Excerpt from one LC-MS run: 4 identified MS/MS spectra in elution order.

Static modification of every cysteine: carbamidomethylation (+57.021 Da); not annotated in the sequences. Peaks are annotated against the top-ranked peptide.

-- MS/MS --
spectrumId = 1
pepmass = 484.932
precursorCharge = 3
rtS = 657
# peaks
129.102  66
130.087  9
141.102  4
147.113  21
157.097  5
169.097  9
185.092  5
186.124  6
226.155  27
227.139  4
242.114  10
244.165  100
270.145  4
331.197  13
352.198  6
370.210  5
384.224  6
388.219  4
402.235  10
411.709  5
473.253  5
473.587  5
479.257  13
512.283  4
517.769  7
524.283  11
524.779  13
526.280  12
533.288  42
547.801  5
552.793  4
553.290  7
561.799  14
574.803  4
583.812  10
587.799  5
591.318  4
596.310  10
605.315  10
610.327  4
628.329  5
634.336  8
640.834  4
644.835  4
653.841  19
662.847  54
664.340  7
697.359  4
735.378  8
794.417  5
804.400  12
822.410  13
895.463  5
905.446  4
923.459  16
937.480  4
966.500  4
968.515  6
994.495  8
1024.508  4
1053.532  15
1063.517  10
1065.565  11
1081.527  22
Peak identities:
244.165 → y_2
129.102 → y_1-18
662.847 → y_13^2
533.288 → y_10^2
226.155 → y_2-18
147.113 → y_1
653.841 → b_13^2
561.799 → b_11^2
331.197 → y_3
524.779 → y_10-17^2
479.257 → parent-17^3
526.280 → b_10^2
1065.565 → y_10
524.283 → y_10-18^2
605.315 → b_12^2
596.310 → b_12-18^2
583.812 → y_11^2
402.235 → y_4
130.087 → y_1-17
169.097 → b_2-17
634.336 → y_12^2
664.340 → int. PPRSPE
517.769 → b_10-17^2
553.290 → b_11-17^2
186.124 → b_2
968.515 → y_9
384.224 → y_4-18
185.092 → int. SP
370.210 → b_4-18
628.329 → y_6
157.097 → y_3-18^2
574.803 → y_11-18^2
552.793 → b_11-18^2
644.835 → b_13-18^2
388.219 → b_4
270.145 → b_3-17
227.139 → y_2-17
Ranked matches:
  KGTTPPRSPEASPK - 0.99
Calculated mass: 1451.7732 Da | Order taken from the database: P6-S8, P9-E10

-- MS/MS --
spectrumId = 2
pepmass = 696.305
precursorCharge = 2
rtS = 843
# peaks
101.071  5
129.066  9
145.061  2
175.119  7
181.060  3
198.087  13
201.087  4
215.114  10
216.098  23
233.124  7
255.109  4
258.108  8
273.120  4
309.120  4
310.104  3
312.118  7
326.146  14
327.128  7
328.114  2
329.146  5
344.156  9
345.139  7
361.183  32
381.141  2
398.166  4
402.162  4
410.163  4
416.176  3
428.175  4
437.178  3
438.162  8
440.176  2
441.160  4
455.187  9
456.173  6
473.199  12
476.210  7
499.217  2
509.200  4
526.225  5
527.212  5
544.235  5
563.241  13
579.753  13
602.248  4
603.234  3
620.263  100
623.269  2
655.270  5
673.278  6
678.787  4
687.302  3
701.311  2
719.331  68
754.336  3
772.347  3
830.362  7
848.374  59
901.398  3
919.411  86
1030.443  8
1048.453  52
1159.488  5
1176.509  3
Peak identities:
620.263 → y_6
919.411 → y_9
719.331 → y_7
848.374 → y_8
1048.453 → y_10
361.183 → y_3
216.098 → b_3
326.146 → b_4-18
563.241 → y_5
579.753 → y_11-18^2
198.087 → b_3-18
473.199 → b_5
344.156 → b_4
455.187 → b_5-18
129.066 → b_2
1030.443 → y_10-18
258.108 → int. QE
175.119 → y_1
476.210 → y_4
830.362 → y_8-18
327.128 → b_4-17
345.139 → int. SQE
673.278 → b_7
456.173 → b_5-17
1159.488 → y_11-17
329.146 → int. QEA
527.212 → b_6-17
544.235 → b_6
526.225 → b_6-18
655.270 → b_7-18
101.071 → a_2
273.120 → int. GSQ
201.087 → int. EA
255.109 → int. GSQ-18
602.248 → y_6-18
402.162 → int. GSQE
772.347 → b_8
1176.509 → y_11
754.336 → b_8-18
416.176 → y_8-17^2
603.234 → y_6-17
687.302 → parent-18^2
901.398 → y_9-18
623.269 → y_12-18^2
145.061 → int. GS
Ranked matches:
  AGSQEAEVGSDGER - 0.99
Calculated mass: 1390.5961 Da | Order taken from the database: A1-G2, G12-E13

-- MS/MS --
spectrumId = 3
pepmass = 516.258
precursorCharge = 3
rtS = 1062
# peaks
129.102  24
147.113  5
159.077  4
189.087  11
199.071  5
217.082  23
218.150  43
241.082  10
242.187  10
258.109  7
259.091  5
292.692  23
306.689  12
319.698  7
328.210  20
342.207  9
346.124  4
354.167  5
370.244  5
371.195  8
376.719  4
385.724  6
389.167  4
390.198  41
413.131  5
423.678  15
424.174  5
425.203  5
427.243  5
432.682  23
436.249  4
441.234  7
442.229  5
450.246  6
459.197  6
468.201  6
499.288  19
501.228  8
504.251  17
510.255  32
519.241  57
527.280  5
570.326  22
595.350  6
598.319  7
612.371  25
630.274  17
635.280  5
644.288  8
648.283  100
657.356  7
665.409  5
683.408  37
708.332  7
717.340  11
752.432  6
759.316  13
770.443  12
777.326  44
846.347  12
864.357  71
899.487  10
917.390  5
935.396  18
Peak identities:
648.283 → y_6
864.357 → y_8
519.241 → y_5
777.326 → y_7
218.150 → y_2
390.198 → y_4
683.408 → b_6
510.255 → parent-18^3
612.371 → b_5
129.102 → y_1-18
432.682 → y_8^2
217.082 → int. SE
499.288 → b_4
935.396 → y_9
630.274 → y_6-18
423.678 → y_8-18^2
759.316 → y_7-18
770.443 → b_7
846.347 → y_8-18
306.689 → b_5^2
717.340 → y_13^2
189.087 → int. SE-28
241.082 → int. EE-18
242.187 → b_2
899.487 → b_8
342.207 → b_6^2
501.228 → y_5-18
371.195 → int. QEL
644.288 → y_12-18^2
708.332 → y_13-18^2
258.109 → int. QE
468.201 → y_9^2
385.724 → b_7^2
752.432 → b_7-18
459.197 → y_9-18^2
450.246 → b_8^2
595.350 → b_5-17
147.113 → y_1
442.229 → int. QELA
259.091 → int. EE
917.390 → y_9-18
370.244 → b_3
424.174 → y_8-17^2
199.071 → int. SE-18
159.077 → int. AS
346.124 → int. SEE
376.719 → b_7-18^2
389.167 → y_7^2
Ranked matches:
  LKQELASEEEGDAK - 0.99
Calculated mass: 1545.7522 Da | Order taken from the database: G11-D12

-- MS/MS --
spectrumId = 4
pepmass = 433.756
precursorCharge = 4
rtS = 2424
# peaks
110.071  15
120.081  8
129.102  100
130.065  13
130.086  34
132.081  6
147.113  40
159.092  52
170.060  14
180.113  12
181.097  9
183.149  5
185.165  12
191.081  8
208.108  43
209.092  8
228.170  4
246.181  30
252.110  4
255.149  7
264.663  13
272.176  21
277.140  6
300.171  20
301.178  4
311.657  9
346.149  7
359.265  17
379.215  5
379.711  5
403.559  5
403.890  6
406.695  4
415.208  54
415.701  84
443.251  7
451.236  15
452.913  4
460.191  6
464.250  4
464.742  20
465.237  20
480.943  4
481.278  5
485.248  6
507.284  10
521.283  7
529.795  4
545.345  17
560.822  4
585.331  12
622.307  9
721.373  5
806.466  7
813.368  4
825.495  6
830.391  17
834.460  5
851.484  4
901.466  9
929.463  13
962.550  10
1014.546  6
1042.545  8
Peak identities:
129.102 → y_1-18
415.701 → b_7-17^2
415.208 → b_7-18^2
159.092 → imm. W
208.108 → b_2-18
147.113 → y_1
130.086 → y_1-17
246.181 → y_2
272.176 → int. WL-28
464.742 → b_8-18^2
300.171 → int. WL
465.237 → b_8-17^2
830.391 → b_7-17
359.265 → y_3
545.345 → y_4
110.071 → imm. H
264.663 → y_4-17^2
929.463 → b_8-17
585.331 → b_10-18^2
209.092 → b_2-17
1042.545 → b_9-17
346.149 → b_3-17
521.283 → b_9-18^2
460.191 → b_4-17
485.248 → int. NVRD
228.170 → y_2-18
252.110 → int. HN
Ranked matches:
  QPHNVRDVIKWLVK - 0.90
Calculated mass: 1730.9944 Da | Order taken from the database: Q1-K10

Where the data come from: Sample conditions: run type: standard. Tandem mass spectra were obtained by HCD. These are synthetic peptides, not a digest.